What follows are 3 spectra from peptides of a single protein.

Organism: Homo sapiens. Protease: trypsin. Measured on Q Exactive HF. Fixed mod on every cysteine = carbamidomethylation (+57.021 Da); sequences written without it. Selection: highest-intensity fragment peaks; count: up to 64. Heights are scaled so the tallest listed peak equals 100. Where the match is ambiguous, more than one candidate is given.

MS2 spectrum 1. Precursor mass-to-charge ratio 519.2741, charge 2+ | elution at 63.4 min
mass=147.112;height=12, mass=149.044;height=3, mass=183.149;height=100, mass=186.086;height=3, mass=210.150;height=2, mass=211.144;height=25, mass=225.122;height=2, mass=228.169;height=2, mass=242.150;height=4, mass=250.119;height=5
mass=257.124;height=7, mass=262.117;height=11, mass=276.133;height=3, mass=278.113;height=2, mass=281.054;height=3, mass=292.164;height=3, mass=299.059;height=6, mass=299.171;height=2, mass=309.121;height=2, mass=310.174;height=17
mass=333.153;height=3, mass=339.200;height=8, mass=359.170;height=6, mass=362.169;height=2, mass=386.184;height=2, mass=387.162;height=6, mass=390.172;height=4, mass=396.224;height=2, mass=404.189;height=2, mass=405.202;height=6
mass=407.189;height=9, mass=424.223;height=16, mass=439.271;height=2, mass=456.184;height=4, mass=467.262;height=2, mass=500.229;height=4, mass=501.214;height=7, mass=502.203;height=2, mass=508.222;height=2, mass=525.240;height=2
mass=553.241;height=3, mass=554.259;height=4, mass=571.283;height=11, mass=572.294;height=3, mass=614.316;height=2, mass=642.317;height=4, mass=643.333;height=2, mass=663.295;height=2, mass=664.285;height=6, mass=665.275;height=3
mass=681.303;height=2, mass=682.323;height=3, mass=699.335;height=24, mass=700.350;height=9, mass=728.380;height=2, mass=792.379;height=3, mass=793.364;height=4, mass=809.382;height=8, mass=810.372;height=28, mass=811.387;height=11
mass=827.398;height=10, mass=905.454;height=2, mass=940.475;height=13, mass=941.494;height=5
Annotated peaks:
| m/z | ion |
|---|---|
| 147.11 | y1 +K |
| 310.17 | y2 +Y |
| 424.22 | y3 +N |
| 571.28 | y4 +F |
| 642.32 | y5 +A |
| 699.34 | y6 +G |
| 827.40 | y7 +Q |
| 940.48 | y8 +L |
| 211.14 | b2 +PL |
| 339.20 | b3 +Q |
| 396.22 | b4 +G |
| 467.26 | b5 +A |
| 614.32 | b6 +F |
| 728.38 | b7 +N |
| 292.16 | y2-18 |
| 407.19 | y3-17 |
| 554.26 | y4-17 |
| 682.32 | y6-17 |
| 810.37 | y7-17 |
| 183.15 | a2 |
| 186.09 | internal QG |
| 242.15 | internal LQ |
| 257.12 | internal QGA |
| 262.12 | internal FN |
| 276.13 | internal GAF |
| 278.11 | internal NY |
| 299.17 | internal LQG |
| 333.15 | internal AFN |
| 390.17 | internal GAFN |
| 404.19 | internal QGAF |
Leading candidate: PLQGAFNYK, probability 99%

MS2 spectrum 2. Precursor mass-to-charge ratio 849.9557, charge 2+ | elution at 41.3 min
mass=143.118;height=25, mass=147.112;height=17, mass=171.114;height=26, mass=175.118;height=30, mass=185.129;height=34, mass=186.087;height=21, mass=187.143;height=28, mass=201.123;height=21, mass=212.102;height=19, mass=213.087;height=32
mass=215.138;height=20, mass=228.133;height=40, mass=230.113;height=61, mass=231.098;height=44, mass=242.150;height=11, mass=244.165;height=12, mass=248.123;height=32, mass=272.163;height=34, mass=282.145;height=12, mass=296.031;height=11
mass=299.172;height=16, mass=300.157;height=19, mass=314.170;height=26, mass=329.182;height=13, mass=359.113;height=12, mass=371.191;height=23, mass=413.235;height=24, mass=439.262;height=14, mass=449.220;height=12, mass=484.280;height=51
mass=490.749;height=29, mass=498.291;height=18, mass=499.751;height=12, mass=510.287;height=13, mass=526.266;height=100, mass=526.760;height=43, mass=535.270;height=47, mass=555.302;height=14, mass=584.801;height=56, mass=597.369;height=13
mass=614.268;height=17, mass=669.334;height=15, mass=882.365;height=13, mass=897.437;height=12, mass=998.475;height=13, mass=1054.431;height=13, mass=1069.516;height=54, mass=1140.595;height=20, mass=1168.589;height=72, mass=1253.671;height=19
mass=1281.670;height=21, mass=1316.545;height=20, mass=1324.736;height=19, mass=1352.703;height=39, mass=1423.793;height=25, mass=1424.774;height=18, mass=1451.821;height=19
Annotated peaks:
| m/z | ion |
|---|---|
| 248.12 | y2 +QT |
| 669.33 | b6 |
| 897.44 | b8 +EV |
| 449.22 | b8^2 |
| 998.48 | b9 +T |
| 499.75 | b9^2 |
| 1069.52 | b10 +A |
| 535.27 | b10^2 |
| 1168.59 | b11 +V |
| 584.80 | b11^2 |
| 1281.67 | b12 +L |
| 1352.70 | b13 +A |
| 230.11 | y2-18 |
| 231.10 | y2-17 |
| 329.18 | y3-18 |
| 490.75 | b9-18^2 |
| 526.27 | b10-18^2 |
| 526.76 | b10-17^2 |
| 1140.60 | a11 |
| 1253.67 | a12 |
| 143.12 | internal AV-28 |
| 171.11 | internal AV |
| 185.13 | internal LA |
| 201.12 | internal VT |
| 212.10 | internal PN |
| 228.13 | internal VQ |
| 299.17 | internal AVQ |
Leading candidate: SVRPNDEVTAVLAVQT, probability 99%

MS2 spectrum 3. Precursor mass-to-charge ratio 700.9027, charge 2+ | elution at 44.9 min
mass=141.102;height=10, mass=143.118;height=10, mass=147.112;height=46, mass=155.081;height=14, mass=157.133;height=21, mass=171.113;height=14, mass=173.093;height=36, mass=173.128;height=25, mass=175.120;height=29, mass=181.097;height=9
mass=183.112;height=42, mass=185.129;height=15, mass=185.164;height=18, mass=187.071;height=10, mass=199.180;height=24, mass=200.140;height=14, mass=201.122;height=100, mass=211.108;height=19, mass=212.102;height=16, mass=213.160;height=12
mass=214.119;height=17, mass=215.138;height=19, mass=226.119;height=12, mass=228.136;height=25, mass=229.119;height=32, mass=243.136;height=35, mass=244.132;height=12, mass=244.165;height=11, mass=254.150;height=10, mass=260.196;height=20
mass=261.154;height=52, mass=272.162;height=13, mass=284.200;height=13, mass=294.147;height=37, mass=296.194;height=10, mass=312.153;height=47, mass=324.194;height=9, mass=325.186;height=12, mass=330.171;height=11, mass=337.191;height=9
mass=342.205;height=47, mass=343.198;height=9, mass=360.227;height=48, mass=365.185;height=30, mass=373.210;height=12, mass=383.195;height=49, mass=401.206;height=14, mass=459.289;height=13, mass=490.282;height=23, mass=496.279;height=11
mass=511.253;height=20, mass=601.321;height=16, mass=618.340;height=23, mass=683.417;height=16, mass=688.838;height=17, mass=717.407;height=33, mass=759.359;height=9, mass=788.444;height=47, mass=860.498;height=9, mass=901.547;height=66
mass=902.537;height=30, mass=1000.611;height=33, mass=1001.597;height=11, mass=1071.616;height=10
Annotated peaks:
| m/z | ion |
|---|---|
| 147.11 | y1 +K |
| 260.20 | y2 +L |
| 490.28 | y4 +TE |
| 618.34 | y5 +Q |
| 717.41 | y6 +V |
| 788.44 | y7 +A |
| 901.55 | y8 +L |
| 1000.61 | y9 +V |
| 229.12 | b2 +EV |
| 330.17 | b3 +T |
| 401.21 | b4 +A |
| 601.32 | y5-17 |
| 211.11 | b2-18 |
| 312.15 | b3-18 |
| 383.20 | b4-18 |
| 201.12 | a2 |
| 373.21 | a4 |
| 254.15 | internal VTA-18 |
| 272.16 | internal VTA |
Leading candidate: EVTAVLAVQTELK, probability 99%

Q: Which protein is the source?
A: Prolactin-inducible protein (PIP, P12273).

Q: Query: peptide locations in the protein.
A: SVRPNDEVTAVLAVQT (45-60), EVTAVLAVQTELK (51-63), PLQGAFNYK (77-85).

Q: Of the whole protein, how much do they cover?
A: Coverage by residue: 28 of 146 (19%).